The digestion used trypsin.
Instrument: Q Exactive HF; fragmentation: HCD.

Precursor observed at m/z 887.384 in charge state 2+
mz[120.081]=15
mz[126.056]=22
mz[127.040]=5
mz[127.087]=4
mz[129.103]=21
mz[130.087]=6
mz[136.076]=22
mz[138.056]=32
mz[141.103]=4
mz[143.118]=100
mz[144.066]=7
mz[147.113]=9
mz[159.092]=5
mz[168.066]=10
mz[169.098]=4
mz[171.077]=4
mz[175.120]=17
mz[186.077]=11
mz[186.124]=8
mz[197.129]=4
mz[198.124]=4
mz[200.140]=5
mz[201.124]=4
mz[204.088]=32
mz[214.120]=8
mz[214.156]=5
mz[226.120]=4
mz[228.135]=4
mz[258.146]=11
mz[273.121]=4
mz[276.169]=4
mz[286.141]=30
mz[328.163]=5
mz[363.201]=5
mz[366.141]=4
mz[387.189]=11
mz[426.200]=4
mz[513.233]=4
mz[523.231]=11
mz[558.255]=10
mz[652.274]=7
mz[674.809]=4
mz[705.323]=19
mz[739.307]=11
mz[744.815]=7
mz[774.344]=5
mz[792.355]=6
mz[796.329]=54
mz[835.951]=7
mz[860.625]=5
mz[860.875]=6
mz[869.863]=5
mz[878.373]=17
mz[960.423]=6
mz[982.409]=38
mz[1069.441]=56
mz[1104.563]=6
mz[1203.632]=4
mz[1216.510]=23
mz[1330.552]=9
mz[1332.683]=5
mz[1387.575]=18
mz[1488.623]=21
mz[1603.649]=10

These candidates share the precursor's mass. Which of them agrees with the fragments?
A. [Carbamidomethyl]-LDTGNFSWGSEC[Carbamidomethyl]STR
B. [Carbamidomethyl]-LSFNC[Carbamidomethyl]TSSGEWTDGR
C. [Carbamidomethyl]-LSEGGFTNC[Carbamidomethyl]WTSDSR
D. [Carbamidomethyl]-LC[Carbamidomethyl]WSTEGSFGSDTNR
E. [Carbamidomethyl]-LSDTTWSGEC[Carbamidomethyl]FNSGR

A, sequence [Carbamidomethyl]-LDTGNFSWGSEC[Carbamidomethyl]STR. Series b and y, matched ions: 20 for A, 3 for B, 6 for C, 3 for D and 3 for E.

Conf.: highly likely, 85%
Annotation:
143.118 a1
1069.441 y9
796.329 y7
982.409 y8
286.141 b2
1216.510 y10
1488.623 y13
705.323 b6
1387.575 y12
175.120 y1
878.373 prec-H2O^2
120.081 F immonium
387.189 b3
739.307 y6
258.146 a2
523.231 y4
558.255 b5
1603.649 y14
1330.552 y11
744.815 y13^2
652.274 y5
960.423 b8-H2O
792.355 b7
363.201 y3
159.092 W immonium
774.344 b7-H2O
273.121 int(TGN)
426.200 b4-H2O
276.169 y2